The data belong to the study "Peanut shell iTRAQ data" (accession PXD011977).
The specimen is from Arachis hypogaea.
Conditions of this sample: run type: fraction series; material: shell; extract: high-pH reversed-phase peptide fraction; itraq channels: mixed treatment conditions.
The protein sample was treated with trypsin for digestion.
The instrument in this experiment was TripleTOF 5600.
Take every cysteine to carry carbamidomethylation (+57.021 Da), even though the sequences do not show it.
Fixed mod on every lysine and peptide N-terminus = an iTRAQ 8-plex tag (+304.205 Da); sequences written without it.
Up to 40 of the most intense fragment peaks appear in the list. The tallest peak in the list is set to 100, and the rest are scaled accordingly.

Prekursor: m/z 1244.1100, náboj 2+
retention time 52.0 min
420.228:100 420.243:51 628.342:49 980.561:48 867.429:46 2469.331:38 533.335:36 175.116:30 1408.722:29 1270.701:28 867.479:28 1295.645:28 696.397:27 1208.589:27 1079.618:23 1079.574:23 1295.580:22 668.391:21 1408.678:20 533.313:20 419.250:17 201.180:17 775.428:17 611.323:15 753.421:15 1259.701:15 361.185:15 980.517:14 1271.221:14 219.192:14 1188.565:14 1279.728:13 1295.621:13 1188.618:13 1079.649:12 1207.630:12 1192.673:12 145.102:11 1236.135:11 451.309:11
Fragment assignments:
420.243,b1
628.342,y6
533.335,b2
175.116,y1
696.397,b3
1208.589,y12
1079.618,b7
668.391,a3
1408.678,y14
775.428,y7
611.323,y6-NH3
753.421,b4
361.185,y3
980.517,b6
1279.728,b9
1295.621,y13
1192.673,b8
Top hit: DLYGNIVLSGGSTMFPGIADR, confident, 99%
Mods: only the fixed ones
Mass error: -29.2 ppm
Matched intensity: 41%
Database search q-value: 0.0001